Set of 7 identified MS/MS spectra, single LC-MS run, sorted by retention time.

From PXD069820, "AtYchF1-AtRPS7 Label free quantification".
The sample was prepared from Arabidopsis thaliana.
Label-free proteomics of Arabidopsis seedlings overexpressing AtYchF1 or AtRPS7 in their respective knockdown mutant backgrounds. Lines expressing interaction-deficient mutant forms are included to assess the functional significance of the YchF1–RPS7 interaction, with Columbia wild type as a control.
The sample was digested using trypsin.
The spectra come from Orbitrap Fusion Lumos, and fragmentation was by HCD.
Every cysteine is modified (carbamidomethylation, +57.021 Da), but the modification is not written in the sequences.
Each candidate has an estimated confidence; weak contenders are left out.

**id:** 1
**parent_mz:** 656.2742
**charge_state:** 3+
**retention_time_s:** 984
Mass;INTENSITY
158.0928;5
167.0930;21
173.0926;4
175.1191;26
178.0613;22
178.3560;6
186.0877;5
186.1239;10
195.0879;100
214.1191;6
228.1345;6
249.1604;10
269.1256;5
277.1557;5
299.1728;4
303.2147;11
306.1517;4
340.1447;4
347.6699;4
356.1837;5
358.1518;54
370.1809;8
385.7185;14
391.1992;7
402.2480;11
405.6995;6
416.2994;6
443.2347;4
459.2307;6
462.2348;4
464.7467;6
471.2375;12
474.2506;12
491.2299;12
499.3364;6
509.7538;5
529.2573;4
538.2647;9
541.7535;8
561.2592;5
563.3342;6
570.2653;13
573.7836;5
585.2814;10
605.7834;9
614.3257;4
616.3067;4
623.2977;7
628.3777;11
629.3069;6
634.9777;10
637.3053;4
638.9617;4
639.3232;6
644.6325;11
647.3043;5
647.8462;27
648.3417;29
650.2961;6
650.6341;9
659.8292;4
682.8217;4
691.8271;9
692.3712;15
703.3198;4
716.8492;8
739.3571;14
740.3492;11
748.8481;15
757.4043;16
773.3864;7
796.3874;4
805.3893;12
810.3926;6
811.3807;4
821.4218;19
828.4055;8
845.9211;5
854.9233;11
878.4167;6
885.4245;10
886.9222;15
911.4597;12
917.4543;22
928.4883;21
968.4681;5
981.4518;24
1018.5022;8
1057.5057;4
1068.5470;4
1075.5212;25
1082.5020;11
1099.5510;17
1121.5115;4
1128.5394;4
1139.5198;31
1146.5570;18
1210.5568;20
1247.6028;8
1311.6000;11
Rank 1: QGEMEEDTDTKNDPMAR [90%]
Peak assignments:
* 158.0928 = a2
* 175.1191 = y1
* 186.0877 = b2
* 474.2506 = y4
* 703.3198 = y6
Looks chimeric with: GHYLNATAGTCEEM[+15.9949]IKR (3+), giving b2 195.0879, y2 303.2147, b3 358.1518, y3 416.2994, b4 471.2375, y4 563.3342, b5 585.2814, y5 692.3712, y6 821.4218, b8 828.4055, b9 885.4245, y7 981.4518, y8 1082.5020, y9 1139.5198, y10 1210.5568, y11 1311.6000

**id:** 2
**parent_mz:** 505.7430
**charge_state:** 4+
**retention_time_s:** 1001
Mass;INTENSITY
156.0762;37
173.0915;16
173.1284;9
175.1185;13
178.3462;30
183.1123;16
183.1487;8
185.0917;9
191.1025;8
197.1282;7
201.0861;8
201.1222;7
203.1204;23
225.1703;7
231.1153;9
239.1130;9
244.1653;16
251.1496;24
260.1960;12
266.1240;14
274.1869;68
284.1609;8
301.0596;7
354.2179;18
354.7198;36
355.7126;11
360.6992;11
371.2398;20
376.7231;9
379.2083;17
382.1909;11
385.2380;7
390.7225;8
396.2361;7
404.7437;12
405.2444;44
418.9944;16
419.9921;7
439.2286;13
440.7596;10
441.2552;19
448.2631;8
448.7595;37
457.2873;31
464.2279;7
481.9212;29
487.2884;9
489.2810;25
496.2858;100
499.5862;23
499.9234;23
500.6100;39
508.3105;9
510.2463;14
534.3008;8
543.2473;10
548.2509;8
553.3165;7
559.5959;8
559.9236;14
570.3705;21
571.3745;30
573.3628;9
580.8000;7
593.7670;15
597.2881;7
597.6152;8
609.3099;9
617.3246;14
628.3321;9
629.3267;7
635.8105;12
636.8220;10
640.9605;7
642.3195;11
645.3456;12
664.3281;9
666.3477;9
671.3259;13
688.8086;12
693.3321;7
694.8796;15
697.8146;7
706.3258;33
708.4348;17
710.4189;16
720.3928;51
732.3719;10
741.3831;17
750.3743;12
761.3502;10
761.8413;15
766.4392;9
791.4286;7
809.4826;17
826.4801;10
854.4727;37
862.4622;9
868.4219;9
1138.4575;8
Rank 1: VMIHQPQTGCGGHVEDVR [99%]
Peak assignments:
* 175.1185 = y1
* 203.1204 = a2
* 231.1153 = b2
* 274.1869 = y2
* 543.2473 = y10^2+
* 559.5959 = y15^3+
* 593.7670 = y11^2+
* 597.2881 = y16^3+
* 609.3099 = b5
* 617.3246 = y5
* 640.9605 = y17^3+
* 697.8146 = y13-NH3^2+
* 706.3258 = y13^2+
* 761.3502 = y14-H2O^2+
* 761.8413 = y14-NH3^2+
* 868.4219 = y8

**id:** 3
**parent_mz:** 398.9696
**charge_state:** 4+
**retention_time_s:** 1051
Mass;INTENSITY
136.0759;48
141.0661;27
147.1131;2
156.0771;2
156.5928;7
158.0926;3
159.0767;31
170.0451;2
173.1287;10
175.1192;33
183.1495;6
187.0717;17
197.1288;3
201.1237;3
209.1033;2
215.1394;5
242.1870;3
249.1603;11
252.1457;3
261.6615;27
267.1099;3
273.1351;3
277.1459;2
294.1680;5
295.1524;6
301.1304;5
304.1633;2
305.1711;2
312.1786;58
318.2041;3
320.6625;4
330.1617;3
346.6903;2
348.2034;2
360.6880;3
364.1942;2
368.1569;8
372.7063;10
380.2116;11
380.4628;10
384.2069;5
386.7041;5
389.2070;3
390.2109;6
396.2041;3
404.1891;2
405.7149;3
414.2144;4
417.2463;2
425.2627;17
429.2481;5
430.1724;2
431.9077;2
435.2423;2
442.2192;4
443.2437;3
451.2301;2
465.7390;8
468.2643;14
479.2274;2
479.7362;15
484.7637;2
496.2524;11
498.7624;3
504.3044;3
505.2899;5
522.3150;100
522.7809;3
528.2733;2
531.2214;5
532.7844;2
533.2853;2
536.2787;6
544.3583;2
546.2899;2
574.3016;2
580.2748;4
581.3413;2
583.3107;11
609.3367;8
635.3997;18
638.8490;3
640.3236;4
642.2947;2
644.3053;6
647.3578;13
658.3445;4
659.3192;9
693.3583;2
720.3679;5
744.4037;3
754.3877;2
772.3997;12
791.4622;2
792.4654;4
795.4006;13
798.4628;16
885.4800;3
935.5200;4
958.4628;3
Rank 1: GEIKTEHYLPIHR [99%]
Peak assignments:
* 136.0759 = imm Y
* 156.5928 = y2^2+
* 158.0926 = y1-NH3
* 159.0767 = a2
* 175.1192 = y1
* 187.0717 = b2
* 242.1870 = internal IK
* 261.6615 = y4^2+
* 267.1099 = internal EH
* 273.1351 = internal HY-CO
* 294.1680 = y2-H2O
* 295.1524 = y2-NH3
* 301.1304 = internal HY
* 312.1786 = y2
* 318.2041 = y5^2+
* 348.2034 = internal PIH
* 368.1569 = internal TEH
* 389.2070 = y9^3+
* 414.2144 = internal HYL
* 425.2627 = y3
* 430.1724 = internal EHY
* 431.9077 = y10^3+
* 468.2643 = y7^2+
* 479.7362 = b8^2+
* 496.2524 = internal KTEH
* 504.3044 = y4-H2O
* 505.2899 = y4-NH3
* 522.3150 = y4
* 531.2214 = internal TEHY
* 532.7844 = y8^2+
* 533.2853 = y8^2+ isotope
* 536.2787 = b9^2+
* 574.3016 = y9-H2O^2+
* 583.3107 = y9^2+
* 635.3997 = y5
* 638.8490 = y10-NH3^2+
* 647.3578 = y10^2+
* 658.3445 = b6
* 795.4006 = b7
* 798.4628 = y6
* 935.5200 = y7
* 958.4628 = b8

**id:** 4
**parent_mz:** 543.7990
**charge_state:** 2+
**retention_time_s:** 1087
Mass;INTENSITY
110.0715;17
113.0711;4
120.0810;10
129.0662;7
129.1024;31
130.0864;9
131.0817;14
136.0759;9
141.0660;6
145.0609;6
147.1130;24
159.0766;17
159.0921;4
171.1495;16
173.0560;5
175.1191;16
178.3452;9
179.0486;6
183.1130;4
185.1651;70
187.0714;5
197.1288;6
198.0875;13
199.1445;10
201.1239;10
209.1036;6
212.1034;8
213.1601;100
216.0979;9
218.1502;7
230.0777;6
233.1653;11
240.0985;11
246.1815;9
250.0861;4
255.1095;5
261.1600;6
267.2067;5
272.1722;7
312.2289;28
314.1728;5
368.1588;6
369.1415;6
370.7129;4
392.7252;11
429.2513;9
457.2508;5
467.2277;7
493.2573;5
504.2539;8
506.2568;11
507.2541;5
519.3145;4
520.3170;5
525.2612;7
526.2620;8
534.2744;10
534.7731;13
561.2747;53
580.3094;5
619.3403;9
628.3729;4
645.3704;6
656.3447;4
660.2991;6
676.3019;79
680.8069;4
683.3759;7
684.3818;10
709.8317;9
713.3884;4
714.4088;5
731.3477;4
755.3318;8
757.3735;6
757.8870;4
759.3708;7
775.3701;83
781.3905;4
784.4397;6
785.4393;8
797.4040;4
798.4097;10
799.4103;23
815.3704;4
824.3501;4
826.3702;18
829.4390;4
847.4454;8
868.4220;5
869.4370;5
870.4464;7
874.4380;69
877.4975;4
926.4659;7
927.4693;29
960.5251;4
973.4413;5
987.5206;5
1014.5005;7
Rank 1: VLVVDGGGSQR [99%]
Peak assignments:
* 145.0609 = internal GS
* 171.1495 = internal VV-CO
* 173.0560 = internal DG
* 175.1191 = y1
* 185.1651 = a2
* 198.0875 = internal SQ-H2O
* 199.1445 = internal VV
* 213.1601 = b2
* 216.0979 = internal SQ
* 230.0777 = internal DGG
* 312.2289 = b3
* 314.1728 = internal VVD
* 504.2539 = y5
* 561.2747 = y6
* 676.3019 = y7
* 775.3701 = y8
* 874.4380 = y9
* 987.5206 = y10

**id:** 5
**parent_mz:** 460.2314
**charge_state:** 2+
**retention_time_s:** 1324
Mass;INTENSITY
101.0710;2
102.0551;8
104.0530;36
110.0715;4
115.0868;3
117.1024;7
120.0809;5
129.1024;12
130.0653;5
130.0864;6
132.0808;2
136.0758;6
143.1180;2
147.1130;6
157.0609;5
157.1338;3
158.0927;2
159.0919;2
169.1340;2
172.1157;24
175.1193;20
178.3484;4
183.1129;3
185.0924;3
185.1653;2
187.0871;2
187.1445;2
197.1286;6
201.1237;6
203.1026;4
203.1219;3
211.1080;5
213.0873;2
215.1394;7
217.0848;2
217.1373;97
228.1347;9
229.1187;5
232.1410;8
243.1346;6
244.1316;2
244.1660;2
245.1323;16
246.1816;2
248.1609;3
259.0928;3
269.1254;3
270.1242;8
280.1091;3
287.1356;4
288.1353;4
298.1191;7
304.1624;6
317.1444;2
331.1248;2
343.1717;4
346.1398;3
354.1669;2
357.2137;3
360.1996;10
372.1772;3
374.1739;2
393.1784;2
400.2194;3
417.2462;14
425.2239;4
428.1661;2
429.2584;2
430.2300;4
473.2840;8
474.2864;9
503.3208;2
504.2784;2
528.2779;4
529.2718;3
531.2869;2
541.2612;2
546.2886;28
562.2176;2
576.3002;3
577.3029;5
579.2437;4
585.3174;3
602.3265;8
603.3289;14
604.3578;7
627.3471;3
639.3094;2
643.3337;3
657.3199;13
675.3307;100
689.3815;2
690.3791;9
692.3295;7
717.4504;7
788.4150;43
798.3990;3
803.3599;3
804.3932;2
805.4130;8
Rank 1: MLEEIER [99%]
Peak assignments:
* 102.0551 = imm E
* 104.0530 = imm M
* 158.0927 = y1-NH3
* 175.1193 = y1
* 215.1394 = internal LE-CO
* 217.1373 = a2
* 243.1346 = internal LE
* 245.1323 = b2
* 259.0928 = internal EE
* 287.1356 = y2-NH3
* 304.1624 = y2
* 354.1669 = internal LEE-H2O
* 372.1772 = internal LEE
* 374.1739 = b3
* 400.2194 = y3-NH3
* 417.2462 = y3
* 528.2779 = y4-H2O
* 546.2886 = y4
* 657.3199 = y5-H2O
* 675.3307 = y5
* 788.4150 = y6

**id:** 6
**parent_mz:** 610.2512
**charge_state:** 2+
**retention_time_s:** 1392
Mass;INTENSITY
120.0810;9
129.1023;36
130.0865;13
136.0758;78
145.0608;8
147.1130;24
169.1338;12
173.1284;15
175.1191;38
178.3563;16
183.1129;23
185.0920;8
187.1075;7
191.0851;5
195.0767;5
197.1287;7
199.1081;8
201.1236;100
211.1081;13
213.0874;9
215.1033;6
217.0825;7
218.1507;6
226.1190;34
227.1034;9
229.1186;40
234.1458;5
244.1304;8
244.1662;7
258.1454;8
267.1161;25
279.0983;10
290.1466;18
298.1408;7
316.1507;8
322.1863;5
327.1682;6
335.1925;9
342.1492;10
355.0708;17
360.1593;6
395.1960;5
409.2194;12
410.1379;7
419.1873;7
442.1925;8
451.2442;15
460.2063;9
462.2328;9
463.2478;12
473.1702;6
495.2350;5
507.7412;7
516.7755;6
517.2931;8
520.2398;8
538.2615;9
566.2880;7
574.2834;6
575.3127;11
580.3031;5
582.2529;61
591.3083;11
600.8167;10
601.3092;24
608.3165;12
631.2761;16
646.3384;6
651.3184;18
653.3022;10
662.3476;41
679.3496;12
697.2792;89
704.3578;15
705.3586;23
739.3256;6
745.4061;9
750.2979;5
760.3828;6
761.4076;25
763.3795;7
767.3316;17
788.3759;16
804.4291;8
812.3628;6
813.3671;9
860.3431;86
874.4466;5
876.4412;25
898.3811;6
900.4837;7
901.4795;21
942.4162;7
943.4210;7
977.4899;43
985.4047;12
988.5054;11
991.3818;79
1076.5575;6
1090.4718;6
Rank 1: EVMYDYEDR [99%]
Peak assignments:
* 136.0758 = imm Y
* 175.1191 = y1
* 201.1236 = a2
* 211.1081 = b2-H2O
* 229.1186 = b2
* 290.1466 = y2
* 342.1492 = b3-H2O
* 360.1593 = b3
* 410.1379 = internal MYD
* 419.1873 = y3
* 582.2529 = y4
* 697.2792 = y5
* 860.3431 = y6
* 991.3818 = y7
Looks chimeric with: ETSPVELTGER (2+), giving y4 462.2328, y5 575.3127, y6 704.3578, y8 900.4837

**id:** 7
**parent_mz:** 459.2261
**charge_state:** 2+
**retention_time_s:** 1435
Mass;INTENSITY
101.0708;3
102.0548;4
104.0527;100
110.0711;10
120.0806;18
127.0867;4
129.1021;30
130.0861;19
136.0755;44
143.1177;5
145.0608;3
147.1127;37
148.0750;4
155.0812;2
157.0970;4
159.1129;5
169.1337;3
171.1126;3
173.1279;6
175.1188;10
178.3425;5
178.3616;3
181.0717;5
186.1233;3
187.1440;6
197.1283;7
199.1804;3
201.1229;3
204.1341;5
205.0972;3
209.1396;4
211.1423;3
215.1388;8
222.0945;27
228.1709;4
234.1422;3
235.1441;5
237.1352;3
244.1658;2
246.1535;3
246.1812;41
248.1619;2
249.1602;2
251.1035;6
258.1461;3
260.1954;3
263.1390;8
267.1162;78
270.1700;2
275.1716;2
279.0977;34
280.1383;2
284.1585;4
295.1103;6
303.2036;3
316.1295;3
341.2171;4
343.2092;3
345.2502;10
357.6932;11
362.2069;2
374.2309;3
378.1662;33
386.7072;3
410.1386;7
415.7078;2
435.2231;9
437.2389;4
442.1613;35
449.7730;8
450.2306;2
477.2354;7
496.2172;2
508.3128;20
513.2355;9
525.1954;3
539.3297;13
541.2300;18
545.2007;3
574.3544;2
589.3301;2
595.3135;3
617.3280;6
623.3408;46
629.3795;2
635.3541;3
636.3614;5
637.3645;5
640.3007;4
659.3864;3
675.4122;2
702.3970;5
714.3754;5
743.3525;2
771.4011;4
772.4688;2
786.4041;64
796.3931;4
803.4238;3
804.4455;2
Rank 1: MYDYVVK [99%]
Peak assignments:
* 104.0527 = imm M
* 129.1021 = y1-H2O
* 130.0861 = y1-NH3
* 136.0755 = imm Y
* 147.1127 = y1
* 228.1709 = y2-H2O
* 235.1441 = internal YV-CO
* 246.1812 = y2
* 251.1035 = internal YD-CO
* 263.1390 = internal YV
* 267.1162 = a2
* 279.0977 = internal YD
* 295.1103 = b2
* 345.2502 = y3
* 362.2069 = internal YVV
* 378.1662 = internal DYV
* 410.1386 = b3
* 442.1613 = internal YDY
* 477.2354 = internal DYVV
* 508.3128 = y4
* 541.2300 = internal YDYV
* 623.3408 = y5
* 786.4041 = y6